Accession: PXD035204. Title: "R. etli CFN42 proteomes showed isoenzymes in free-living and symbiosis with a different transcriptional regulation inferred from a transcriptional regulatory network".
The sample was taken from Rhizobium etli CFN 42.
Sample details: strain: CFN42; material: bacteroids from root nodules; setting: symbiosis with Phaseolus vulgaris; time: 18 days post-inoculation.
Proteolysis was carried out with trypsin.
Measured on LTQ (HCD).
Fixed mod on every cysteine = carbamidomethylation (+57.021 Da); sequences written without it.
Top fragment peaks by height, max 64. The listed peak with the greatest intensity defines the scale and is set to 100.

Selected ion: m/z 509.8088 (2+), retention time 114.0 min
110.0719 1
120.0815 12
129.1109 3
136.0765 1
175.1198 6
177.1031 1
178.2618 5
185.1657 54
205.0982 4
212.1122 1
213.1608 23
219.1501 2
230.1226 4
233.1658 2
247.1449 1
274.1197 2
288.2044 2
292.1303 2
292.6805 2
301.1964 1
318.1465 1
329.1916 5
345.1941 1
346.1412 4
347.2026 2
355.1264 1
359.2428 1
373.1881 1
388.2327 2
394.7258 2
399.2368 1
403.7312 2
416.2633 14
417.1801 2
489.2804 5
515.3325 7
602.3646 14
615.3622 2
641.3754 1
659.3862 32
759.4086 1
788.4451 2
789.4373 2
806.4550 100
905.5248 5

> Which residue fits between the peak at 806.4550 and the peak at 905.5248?
The step is 99.0698; valine (V) has residue mass 99.0684 and matches it.

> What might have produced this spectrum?
LVFGSVGALR, 0.99

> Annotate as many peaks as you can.
120.0815	imm. F
175.1198	y1
177.1031	internal FG-28
185.1657	a2
205.0982	internal FG
213.1608	b2
219.1501	internal VF-28
247.1449	internal VF
274.1197	internal FGS-18
288.2044	y2
292.1303	internal FGS
292.6805	y6-18^2
359.2428	y3
394.7258	y8-18^2
399.2368	b4-18
403.7312	y8^2
416.2633	y4
515.3325	y5
602.3646	y6
641.3754	y7-18
659.3862	y7
788.4451	y8-18
806.4550	y8
905.5248	y9

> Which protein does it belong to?
Probable oxidoreductase protein (RHE_CH04054, Q2K2Y8), residues 298 to 307.

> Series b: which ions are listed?
b2.

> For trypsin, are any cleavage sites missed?
No missed cleavages.

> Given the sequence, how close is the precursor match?
The m/z should be 509.8058 in theory, so the error is +5.8 ppm.